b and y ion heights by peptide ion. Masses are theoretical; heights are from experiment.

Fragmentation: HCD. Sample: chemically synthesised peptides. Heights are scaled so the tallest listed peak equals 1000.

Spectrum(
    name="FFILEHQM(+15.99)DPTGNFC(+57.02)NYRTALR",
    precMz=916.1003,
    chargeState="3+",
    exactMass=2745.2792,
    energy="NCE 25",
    moz=[175.119,295.144,408.228,650.355,785.383,787.414,842.897,915.472,980.444,1048.973,1113.494,1170.036,1177.535,1226.578,1286.591],
    y=[63,219,153,40,1000,86,66,71,178,200,187,58,190,58,29],
    ion=["y1","b2","b3","b5","y13++","b6","y14++","b7","y16++","y17++","y18++","y19++","b9","y20++","b21++"]
)

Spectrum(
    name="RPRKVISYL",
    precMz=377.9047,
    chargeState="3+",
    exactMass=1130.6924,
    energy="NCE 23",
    moz=[132.102,295.165,375.758,410.262,419.275,500.806],
    y=[272,33,38,79,157,1000],
    ion=["y1","y2","b6++","b3","b7++","b8++"]
)

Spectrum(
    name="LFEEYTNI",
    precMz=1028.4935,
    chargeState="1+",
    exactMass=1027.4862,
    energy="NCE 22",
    moz=[246.145,261.160,347.193,390.202,510.256,519.245,639.298,682.308,768.341,783.356,897.399],
    y=[87,151,150,195,323,735,278,1000,198,942,737],
    ion=["y2","b2","y3","b3","y4","b4","y5","b5","y6","b6","b7"]
)

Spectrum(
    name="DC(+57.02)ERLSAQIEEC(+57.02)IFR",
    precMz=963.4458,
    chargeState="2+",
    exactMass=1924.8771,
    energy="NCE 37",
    moz=[175.119,276.065,322.187,405.107,435.271,480.714,537.256,561.209,595.302,601.777,674.293,724.345,761.396,825.917,832.362,853.387,905.932,960.420,966.471,1073.504,1094.530,1165.567,1202.547,1252.599,1331.590,1365.683,1491.620],
    y=[825,469,199,143,107,158,31,230,370,55,81,375,262,93,118,271,1000,369,202,134,144,267,169,356,106,193,31],
    ion=["y1","b2","y2","b3","y3","b8++","b9++","b4","y4","b10++","b5","y5","y12++","y13++","b7","y6","y14++","b8","y7","b9","y8","y9","b10","y10","b11","y11","b12"]
)

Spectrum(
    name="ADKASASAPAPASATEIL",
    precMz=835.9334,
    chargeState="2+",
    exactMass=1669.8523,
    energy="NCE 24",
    moz=[132.102,245.186,315.166,374.229,386.203,473.235,475.276,484.246,519.764,544.273,563.280,598.799,631.305,633.345,649.323,702.342,713.844,770.386,799.394,801.435,870.432,872.472,967.484,969.525,1038.521,1040.562,1125.553,1127.594,1196.591,1198.631,1297.638,1426.681],
    y=[75,535,57,91,111,168,74,73,76,286,89,105,534,57,316,1000,948,546,87,651,897,52,32,658,321,172,136,96,257,43,168,496],
    ion=["y1","y2","b3","y3","b4","b5","y4","b11++","b12++","b6","b13++","b14++","b7","y6","b15++","b8","b16++","b17++","b9","y8","b10","y9","b11","y10","b12","y11","b13","y12","b14","y13","b15","b16"]
)

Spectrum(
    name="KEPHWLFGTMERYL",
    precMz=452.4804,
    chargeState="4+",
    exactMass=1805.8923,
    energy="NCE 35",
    moz=[132.102,246.632,258.145,295.165,339.672,355.198,356.178,396.214,451.266,469.748,492.257,498.259,548.782,580.309,678.336,711.349,775.385,791.420,812.397,995.510],
    y=[157,18,41,63,201,19,18,143,295,70,215,99,62,1000,94,347,15,68,17,24],
    ion=["y1","b4++","b2","y2","b5++","b3","y5++","b6++","y3","b7++","b4","b8++","b9++","y4","b5","y5","y12++","b6","y6","b8"]
)

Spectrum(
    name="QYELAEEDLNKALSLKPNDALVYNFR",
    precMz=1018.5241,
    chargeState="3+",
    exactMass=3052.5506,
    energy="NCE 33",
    moz=[175.119,292.129,322.187,421.172,436.230,534.256,599.294,604.807,605.293,668.854,698.362,768.912,811.446,860.973,882.483,925.020,982.042,997.510,1038.584,1096.097,1111.553,1160.618,1208.606,1225.140,1260.658,1317.200,1336.701,1381.722,1449.785,1536.817,1649.901,1720.938],
    y=[45,181,30,283,29,35,76,86,58,78,70,22,56,40,224,29,60,73,71,53,64,78,1000,134,173,119,142,107,65,102,65,55],
    ion=["y1","b2","y2","b3","y3","b4","y4","y10++","b5","y11++","y5","y13++","y6","y15++","y7","y16++","y17++","y8","y18++","y19++","y9","y20++","y10","y21++","y22++","y23++","y11","y24++","y12","y13","y14","y15"]
)

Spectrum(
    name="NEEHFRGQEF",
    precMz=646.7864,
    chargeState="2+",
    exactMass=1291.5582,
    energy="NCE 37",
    moz=[166.086,244.093,373.135,435.696,460.722,499.726,510.194,564.247,589.765,636.310,783.378,813.364,870.385,920.437,998.444,1049.480,1127.486,1178.522],
    y=[279,416,95,32,344,91,76,85,37,451,1000,51,58,829,74,511,31,67],
    ion=["y1","b2","b3","b7++","y7++","b8++","b4","b9++","y9++","y5","y6","b6","b7","y7","b8","y8","b9","y9"]
)

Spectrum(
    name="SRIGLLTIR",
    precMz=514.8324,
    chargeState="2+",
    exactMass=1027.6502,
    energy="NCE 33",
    moz=[175.119,244.140,288.203,371.235,389.251,471.316,502.335,527.330,615.419,640.414,672.440,741.462,785.524,854.546],
    y=[1000,266,103,117,94,38,176,147,103,307,776,570,887,314],
    ion=["y1","b2","y2","b7++","y3","y8++","y4","b5","y5","b6","y6","b7","y7","b8"]
)